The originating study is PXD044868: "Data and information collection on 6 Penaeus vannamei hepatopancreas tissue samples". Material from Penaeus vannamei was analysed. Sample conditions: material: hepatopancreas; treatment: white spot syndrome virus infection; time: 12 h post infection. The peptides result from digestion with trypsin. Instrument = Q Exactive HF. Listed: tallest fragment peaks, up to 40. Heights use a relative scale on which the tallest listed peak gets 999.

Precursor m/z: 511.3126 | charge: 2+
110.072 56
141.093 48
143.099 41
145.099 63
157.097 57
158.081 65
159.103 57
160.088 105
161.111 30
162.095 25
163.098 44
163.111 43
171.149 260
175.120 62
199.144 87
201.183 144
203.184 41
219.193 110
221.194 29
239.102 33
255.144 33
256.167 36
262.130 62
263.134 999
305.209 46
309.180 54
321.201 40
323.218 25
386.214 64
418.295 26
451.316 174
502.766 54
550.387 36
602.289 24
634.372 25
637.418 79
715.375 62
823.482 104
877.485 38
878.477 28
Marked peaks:
451.32,y(1)
550.39,y(2)
637.42,y(3)
823.48,y(5)
199.14,b(2)
256.17,b(3)
171.15,a(2)
Candidates: {"VVGESVK(itraq8)": "98%"}
Mods: an iTRAQ 8-plex tag on K7
Formula: C38[13C]7H80N11[15N]O14
Share of listed intensity explained: 23%
Bond coverage: 5 of 6
Protein match: Spermatogonial stem-cell renewal factor (C7M84_019389, A0A3R7P724)
Taxon: Penaeus vannamei
Precursor neutral mass: 1020.611 Da